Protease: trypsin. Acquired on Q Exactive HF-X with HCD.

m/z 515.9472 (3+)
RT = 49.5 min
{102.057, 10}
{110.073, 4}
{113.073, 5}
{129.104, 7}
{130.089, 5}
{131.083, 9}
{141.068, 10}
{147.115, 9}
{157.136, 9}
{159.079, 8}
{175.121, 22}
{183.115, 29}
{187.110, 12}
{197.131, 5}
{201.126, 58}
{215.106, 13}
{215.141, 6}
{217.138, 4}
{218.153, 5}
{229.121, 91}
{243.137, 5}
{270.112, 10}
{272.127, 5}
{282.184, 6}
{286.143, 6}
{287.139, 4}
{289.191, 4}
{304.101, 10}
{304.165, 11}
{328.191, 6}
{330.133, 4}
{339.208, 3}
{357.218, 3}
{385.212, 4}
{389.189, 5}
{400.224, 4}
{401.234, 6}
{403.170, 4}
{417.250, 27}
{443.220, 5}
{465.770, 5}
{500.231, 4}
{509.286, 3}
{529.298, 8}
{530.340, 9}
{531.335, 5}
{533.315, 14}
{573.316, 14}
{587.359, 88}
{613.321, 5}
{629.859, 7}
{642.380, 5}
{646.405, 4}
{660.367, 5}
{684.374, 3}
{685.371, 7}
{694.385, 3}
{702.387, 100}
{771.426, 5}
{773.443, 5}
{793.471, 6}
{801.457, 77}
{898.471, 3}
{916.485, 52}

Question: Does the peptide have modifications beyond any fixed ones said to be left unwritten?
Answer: No, none to report.

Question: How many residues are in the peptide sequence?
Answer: 15 residues in total.

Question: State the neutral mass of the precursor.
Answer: Multiplying (m/z − 1.00728) by 3 gives a neutral mass of 1544.820 Da.

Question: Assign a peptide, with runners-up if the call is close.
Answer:
1) GTELGASHFIPFAAK - 99%

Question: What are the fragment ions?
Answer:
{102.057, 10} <immonium E>
{110.073, 4} <immonium H>
{113.073, 5} <unknown>
{129.104, 7} <y1-H2O>
{130.089, 5} <y1-NH3>
{131.083, 9} <a2>
{141.068, 10} <b2-H2O>
{147.115, 9} <y1>
{157.136, 9} <unknown>
{159.079, 8} <b2>
{175.121, 22} <unknown>
{183.115, 29} <unknown>
{187.110, 12} <unknown>
{197.131, 5} <unknown>
{201.126, 58} <y2-NH3>
{215.106, 13} <unknown>
{215.141, 6} <unknown>
{217.138, 4} <unknown>
{218.153, 5} <y2>
{229.121, 91} <unknown>
{243.137, 5} <unknown>
{270.112, 10} <b3-H2O>
{272.127, 5} <unknown>
{282.184, 6} <unknown>
{286.143, 6} <unknown>
{287.139, 4} <unknown>
{289.191, 4} <y3>
{304.101, 10} <unknown>
{304.165, 11} <unknown>
{328.191, 6} <unknown>
{330.133, 4} <unknown>
{339.208, 3} <unknown>
{357.218, 3} <unknown>
{385.212, 4} <unknown>
{389.189, 5} <unknown>
{400.224, 4} <unknown>
{401.234, 6} <unknown>
{403.170, 4} <unknown>
{417.250, 27} <unknown>
{443.220, 5} <unknown>
{465.770, 5} <y8(2+)>
{500.231, 4} <unknown>
{509.286, 3} <y9(2+)>
{529.298, 8} <unknown>
{530.340, 9} <unknown>
{531.335, 5} <unknown>
{533.315, 14} <y5>
{573.316, 14} <y11(2+)>
{587.359, 88} <unknown>
{613.321, 5} <unknown>
{629.859, 7} <y12(2+)>
{642.380, 5} <unknown>
{646.405, 4} <y6>
{660.367, 5} <unknown>
{684.374, 3} <unknown>
{685.371, 7} <y13-H2O(2+)>
{694.385, 3} <y13(2+)>
{702.387, 100} <unknown>
{771.426, 5} <unknown>
{773.443, 5} <unknown>
{793.471, 6} <y7>
{801.457, 77} <unknown>
{898.471, 3} <unknown>
{916.485, 52} <unknown>
Likely interfering peptide: LDVDGLIER [z=2] - y1 175.12, b2 229.12, y2 304.17, b3 328.19, y3 417.25, b4 443.22, y4 530.34, y5 587.36, y6 702.39, y7 801.46, y8 916.49